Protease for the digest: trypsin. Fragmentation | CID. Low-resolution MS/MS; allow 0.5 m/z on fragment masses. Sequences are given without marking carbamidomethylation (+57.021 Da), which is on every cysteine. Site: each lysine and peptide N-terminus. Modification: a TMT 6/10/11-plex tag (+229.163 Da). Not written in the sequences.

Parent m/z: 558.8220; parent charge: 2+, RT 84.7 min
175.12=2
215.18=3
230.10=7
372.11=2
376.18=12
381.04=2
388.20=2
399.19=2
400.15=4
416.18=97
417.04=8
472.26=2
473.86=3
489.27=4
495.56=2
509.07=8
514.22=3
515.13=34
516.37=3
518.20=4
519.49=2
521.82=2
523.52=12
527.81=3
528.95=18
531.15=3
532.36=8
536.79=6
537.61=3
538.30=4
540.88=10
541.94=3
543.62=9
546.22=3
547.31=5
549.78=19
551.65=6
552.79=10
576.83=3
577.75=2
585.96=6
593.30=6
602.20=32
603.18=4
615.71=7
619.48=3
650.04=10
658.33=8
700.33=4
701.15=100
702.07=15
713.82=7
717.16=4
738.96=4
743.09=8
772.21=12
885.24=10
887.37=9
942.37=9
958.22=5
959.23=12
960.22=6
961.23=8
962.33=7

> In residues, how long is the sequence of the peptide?
8 residues.

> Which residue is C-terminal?
It is arginine (R).

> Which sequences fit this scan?
WVADALGR
Certainty: confident, 99%

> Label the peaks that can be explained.
701.15 -> y(7); 416.18 -> y(4) or b(1); 515.13 -> b(2); 602.20 -> y(6); 549.78 -> prec-H2O^2+; 702.07 -> y(7) iso1; 772.21 -> b(5); 885.24 -> b(6); 942.37 -> b(7); 603.18 -> y(6) iso1; 531.15 -> y(5); 388.20 -> a(1); 175.12 -> y(1)

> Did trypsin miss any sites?
No missed sites.

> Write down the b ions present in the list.
b2, b5, b6 and b7.